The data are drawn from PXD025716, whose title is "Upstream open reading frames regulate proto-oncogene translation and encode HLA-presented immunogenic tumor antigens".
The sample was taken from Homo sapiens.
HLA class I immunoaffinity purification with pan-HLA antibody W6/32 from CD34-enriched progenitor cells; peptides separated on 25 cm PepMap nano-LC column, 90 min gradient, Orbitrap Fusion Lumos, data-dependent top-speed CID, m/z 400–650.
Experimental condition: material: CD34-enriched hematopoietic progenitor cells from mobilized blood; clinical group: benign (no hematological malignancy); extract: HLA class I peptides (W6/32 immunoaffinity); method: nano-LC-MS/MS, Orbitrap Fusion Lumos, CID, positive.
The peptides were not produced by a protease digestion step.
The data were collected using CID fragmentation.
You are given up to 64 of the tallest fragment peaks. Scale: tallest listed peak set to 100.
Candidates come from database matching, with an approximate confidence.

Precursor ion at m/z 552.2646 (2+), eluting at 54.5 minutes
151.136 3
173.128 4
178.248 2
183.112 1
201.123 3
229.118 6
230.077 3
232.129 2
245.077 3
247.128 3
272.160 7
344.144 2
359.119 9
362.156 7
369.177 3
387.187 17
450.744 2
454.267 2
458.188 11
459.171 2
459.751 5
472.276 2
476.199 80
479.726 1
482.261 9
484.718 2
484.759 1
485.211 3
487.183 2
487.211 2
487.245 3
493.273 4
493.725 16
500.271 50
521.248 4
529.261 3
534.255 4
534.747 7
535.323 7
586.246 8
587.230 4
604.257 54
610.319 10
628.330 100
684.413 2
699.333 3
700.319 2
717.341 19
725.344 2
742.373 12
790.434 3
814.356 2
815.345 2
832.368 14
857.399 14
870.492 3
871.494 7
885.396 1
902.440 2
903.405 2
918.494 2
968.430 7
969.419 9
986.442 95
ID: SLADLQNDEV - high
Matched intensity: 86%; Backbone bonds with an ion: 8 of 9; Protein's organism: Homo sapiens; Order not shown by the fragments: S1-L2
Assignments: {"173.128": "a(2)", "183.112": "b(2)-18", "201.123": "b(2)", "229.118": "y(2)-18", "230.077": "internal ND", "245.077": "internal DE", "247.128": "y(2)", "272.160": "b(3)", "344.144": "y(3)-18", "359.119": "internal NDE", "362.156": "y(3)", "369.177": "b(4)-18", "387.187": "b(4)", "458.188": "y(4)-18", "459.171": "y(4)-17", "472.276": "a(5)", "476.199": "y(4)", "482.261": "b(5)-18", "500.271": "b(5)", "586.246": "y(5)-18", "587.230": "y(5)-17", "604.257": "y(5)", "610.319": "b(6)-18", "628.330": "b(6)", "699.333": "y(6)-18", "700.319": "y(6)-17", "717.341": "y(6)", "725.344": "b(7)-17", "742.373": "b(7)", "814.356": "y(7)-18", "815.345": "y(7)-17", "832.368": "y(7)", "857.399": "b(8)", "885.396": "y(8)-18", "903.405": "y(8)", "968.430": "b(9)-18", "969.419": "b(9)-17", "986.442": "b(9)"}